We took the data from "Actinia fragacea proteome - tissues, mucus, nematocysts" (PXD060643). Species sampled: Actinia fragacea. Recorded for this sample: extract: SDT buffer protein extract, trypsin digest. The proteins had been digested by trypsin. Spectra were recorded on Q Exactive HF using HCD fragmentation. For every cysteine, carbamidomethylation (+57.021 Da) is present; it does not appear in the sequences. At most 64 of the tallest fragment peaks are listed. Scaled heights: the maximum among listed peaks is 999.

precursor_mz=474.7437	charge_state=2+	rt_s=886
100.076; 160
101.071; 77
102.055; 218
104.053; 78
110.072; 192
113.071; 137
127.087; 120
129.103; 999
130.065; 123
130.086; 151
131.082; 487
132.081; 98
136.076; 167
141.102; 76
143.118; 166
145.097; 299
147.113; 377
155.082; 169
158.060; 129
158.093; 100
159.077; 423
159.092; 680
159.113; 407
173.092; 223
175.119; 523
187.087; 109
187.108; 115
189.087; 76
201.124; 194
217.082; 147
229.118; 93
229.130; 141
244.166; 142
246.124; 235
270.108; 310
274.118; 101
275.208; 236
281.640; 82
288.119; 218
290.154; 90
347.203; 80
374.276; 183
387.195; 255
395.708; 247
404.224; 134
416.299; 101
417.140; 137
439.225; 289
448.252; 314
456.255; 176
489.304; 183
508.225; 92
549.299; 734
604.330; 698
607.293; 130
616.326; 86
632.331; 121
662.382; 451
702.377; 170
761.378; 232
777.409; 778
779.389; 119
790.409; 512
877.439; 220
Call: ASWDDVKK (confidence 99%)
Modifications: none; Calculated mass: 947.4712 Da; Bonds covered: 7 of 7; Protein match: Uncharacterized protein LOC116293368 (LOC116293368, A0A6P8HNP7); Location: 416-423; Precursor neutral mass: 947.473 Da; Residues whose order the peaks leave open: none
Explained peaks:
* 129.103 = y1-H2O
* 604.330 = y5
* 159.092 = W immonium
* 790.409 = y6
* 131.082 = a2
* 159.077 = b2
* 147.113 = y1
* 439.225 = y7²⁺
* 387.195 = y6-NH3²⁺
* 395.708 = y6²⁺
* 275.208 = y2
* 877.439 = y7
* 489.304 = y4
* 374.276 = y3
* 130.086 = y1-NH3
* 417.140 = int. WDD